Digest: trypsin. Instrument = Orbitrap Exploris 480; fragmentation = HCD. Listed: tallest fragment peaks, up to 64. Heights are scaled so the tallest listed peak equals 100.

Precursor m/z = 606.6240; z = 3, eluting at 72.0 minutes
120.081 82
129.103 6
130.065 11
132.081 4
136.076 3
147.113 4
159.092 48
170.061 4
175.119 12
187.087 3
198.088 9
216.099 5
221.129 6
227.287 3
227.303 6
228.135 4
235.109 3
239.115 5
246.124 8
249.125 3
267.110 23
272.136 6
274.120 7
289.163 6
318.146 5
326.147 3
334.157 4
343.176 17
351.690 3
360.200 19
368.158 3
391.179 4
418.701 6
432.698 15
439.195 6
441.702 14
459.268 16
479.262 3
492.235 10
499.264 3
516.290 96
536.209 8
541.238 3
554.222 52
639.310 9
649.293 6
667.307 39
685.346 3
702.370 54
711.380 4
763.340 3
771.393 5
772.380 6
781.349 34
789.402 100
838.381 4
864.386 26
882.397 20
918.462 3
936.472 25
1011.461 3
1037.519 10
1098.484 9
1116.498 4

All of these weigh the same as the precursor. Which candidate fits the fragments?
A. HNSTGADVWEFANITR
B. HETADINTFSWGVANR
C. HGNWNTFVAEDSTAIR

Choice B, HETADINTFSWGVANR. The number of matched b and y ions is 1 for A, 21 for B and 1 for C.

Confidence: 0.99
Labelled peaks:
120.081: F immonium
159.092: W immonium
175.119: y1
198.088: int. NT-H2O
216.099: int. NT
221.129: int. TF-CO
228.135: int. IN
235.109: int. FS
239.115: a2
246.124: int. SW-CO
249.125: int. TF
267.110: b2
272.136: y2-NH3
274.120: int. SW
289.163: y2
334.157: b6 2+
343.176: y3-NH3
351.690: y6 2+
360.200: y3
368.158: b3
391.179: b7 2+
432.698: b8-H2O 2+
439.195: b4
441.702: b8 2+
459.268: y4
499.264: y5-NH3
516.290: y5
536.209: b5-H2O
554.222: b5
639.310: a6
649.293: b6-H2O
667.307: b6
685.346: y6-NH3
702.370: y6
763.340: b7-H2O
771.393: y7-H2O
772.380: y7-NH3
781.349: b7
789.402: y7
864.386: b8-H2O
882.397: b8
918.462: y8-H2O
936.472: y8
1011.461: b9-H2O
1037.519: y9
1098.484: b10-H2O
1116.498: b10